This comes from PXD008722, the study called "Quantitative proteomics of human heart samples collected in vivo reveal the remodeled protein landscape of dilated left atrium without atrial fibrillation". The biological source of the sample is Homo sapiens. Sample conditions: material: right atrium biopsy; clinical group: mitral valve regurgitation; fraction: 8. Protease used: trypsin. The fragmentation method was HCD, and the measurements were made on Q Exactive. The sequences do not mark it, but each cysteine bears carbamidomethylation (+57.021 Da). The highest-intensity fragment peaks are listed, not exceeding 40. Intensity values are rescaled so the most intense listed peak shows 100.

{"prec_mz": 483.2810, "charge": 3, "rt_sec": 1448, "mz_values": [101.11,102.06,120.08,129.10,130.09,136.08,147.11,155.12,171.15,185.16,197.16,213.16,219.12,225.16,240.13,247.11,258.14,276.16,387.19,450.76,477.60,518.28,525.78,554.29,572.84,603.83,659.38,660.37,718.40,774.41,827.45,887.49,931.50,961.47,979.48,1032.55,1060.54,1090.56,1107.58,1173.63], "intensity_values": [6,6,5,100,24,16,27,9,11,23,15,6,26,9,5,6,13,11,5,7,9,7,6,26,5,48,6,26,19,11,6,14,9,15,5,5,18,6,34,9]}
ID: KLVGYLDRNLEK
How sure: very strong, 99%
Explained intensity: 70%; Bonds covered: 9 of 11; Source protein: Prosaposin (PSAP, P07602); Species: Homo sapiens; Neutral mass: 1446.821 Da
Ion assignments:
101.11,a1
102.06,E immonium
129.10,y1-H2O
130.09,y1-NH3
136.08,Y immonium
147.11,y1
185.16,internal-LV-CO
213.16,internal-LV
225.16,b2-NH3
258.14,y2-H2O
276.16,y2
477.60,p-NH3+++
525.78,y8++
554.29,y9++
603.83,y10++
659.38,y5
660.37,y11++
774.41,y6
887.49,y7
1032.55,y8-H2O
1090.56,y9-NH3
1107.58,y9